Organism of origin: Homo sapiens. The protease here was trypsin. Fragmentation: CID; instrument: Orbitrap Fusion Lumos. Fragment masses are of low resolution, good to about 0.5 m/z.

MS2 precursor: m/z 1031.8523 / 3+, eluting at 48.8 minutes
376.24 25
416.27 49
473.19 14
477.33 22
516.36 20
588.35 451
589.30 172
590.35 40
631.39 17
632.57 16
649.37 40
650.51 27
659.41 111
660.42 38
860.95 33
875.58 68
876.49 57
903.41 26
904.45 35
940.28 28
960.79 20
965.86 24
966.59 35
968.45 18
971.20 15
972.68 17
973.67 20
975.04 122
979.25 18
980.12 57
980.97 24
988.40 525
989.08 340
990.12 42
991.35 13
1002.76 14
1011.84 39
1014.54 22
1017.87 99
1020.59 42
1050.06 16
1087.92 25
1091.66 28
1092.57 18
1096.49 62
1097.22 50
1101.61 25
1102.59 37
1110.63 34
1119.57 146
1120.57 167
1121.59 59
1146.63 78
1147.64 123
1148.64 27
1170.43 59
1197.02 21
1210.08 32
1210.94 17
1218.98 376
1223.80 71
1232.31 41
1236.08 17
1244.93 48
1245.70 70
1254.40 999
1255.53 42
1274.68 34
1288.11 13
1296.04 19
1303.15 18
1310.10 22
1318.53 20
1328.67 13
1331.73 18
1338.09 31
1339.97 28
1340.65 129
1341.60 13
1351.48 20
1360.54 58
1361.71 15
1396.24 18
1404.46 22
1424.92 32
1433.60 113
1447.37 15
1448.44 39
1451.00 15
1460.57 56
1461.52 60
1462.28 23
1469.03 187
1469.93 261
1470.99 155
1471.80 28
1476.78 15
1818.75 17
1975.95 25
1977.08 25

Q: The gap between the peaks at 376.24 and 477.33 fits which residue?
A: Delta = 101.09; match: threonine (T) (residue mass 101.05).

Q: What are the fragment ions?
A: {"y1": 376.24, "y2": 477.33, "y4": 649.37, "y6": 875.58, "y9": 1146.63, "y17(2+)": 988.40, "y25(2+)": 1404.46, "b2": 416.27, "b4": 588.35, "b5": 659.41, "b7": 903.41, "b9": 1119.57, "b4 M+1": 589.30, "b5 M+1": 660.42}

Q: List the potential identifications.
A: (tmt)-GEGDAPFSEPGTTSTQRPSSPETATK(tmt)
Posterior probability: 0.99

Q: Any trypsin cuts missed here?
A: Missed sites: 0.

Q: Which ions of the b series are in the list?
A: b2, b4, b5, b7 and b9.

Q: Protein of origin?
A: Serine/arginine repetitive matrix protein 2 (SRRM2, Q9UQ35), residues 304 to 329.

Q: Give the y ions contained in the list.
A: y1, y2, y4, y6, y9, y17 and y25.